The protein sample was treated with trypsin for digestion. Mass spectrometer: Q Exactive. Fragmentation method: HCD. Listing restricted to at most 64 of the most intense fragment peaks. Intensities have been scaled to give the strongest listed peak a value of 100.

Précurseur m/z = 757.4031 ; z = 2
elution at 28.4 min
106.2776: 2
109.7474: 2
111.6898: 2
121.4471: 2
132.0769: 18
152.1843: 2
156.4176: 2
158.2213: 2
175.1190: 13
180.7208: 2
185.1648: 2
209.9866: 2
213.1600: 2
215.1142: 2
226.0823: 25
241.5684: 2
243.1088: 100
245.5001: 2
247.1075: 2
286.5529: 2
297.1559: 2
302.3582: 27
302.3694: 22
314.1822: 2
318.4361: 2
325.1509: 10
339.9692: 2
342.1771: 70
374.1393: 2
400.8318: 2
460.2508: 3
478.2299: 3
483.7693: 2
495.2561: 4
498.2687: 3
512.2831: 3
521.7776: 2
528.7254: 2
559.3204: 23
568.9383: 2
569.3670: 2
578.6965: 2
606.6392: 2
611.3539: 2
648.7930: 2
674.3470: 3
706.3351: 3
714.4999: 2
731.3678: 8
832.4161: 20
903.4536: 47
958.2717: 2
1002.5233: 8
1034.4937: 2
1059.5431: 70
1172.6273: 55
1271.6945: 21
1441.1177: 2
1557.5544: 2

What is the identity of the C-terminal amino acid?
R, arginine.

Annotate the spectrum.
175.1190	y1
185.1648	int VI-CO
213.1600	int VI
215.1142	a2
226.0823	b2-NH3
243.1088	b2
314.1822	a3
325.1509	b3-NH3
342.1771	b3
460.2508	y4
495.2561	b5-NH3
512.2831	b5
559.3204	y5
611.3539	b6
674.3470	y6
731.3678	y7
832.4161	y8
903.4536	y9
1002.5233	y10
1059.5431	y11
1172.6273	y12
1271.6945	y13

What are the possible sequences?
{"NQVIGVATGDVGIDR": 0.99}